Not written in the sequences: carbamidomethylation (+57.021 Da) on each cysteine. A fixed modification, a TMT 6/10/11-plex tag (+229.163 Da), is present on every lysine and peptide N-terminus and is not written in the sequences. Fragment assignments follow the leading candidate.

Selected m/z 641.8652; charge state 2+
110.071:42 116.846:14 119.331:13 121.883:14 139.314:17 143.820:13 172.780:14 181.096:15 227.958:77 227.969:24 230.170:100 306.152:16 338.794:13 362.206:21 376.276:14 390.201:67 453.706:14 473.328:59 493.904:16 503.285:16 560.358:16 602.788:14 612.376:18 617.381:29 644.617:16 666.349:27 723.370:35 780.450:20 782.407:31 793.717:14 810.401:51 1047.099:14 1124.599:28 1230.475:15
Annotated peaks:
mz,ion
230.170,cleaved tag
362.206,a1
376.276,y1
390.201,b1
473.328,y2
503.285,b2
560.358,y3
617.381,y4
666.349,b3
723.370,b4
780.450,y5
782.407,a5
810.401,b5
Best hit: CLYGSPK
Estimated probability: 99%
Mods: only the fixed ones; Monoisotopic mass: 1281.7157 Da; Error: +0.1 ppm; Explained intensity: 53%; Bond coverage: 6 of 6; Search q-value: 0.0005; Source protein: Tequila, isoform G (teq, Q9VSU2); Residues: 2593-2599; Species: Drosophila melanogaster; Measured neutral mass: 1281.716 Da; Peptide ends: one end was not made by the enzyme; Stretches of unproven order: none

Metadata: Sample source (organism): Drosophila melanogaster. Sample conditions: material: embryos; time: 18-24 h after egg laying; extract: anti-HA immunoprecipitation; mixed conditions: BRWD3-HA IP and Oregon-R control IP, 3 replicates each. Digest: trypsin. Acquisition: HCD on Orbitrap Fusion.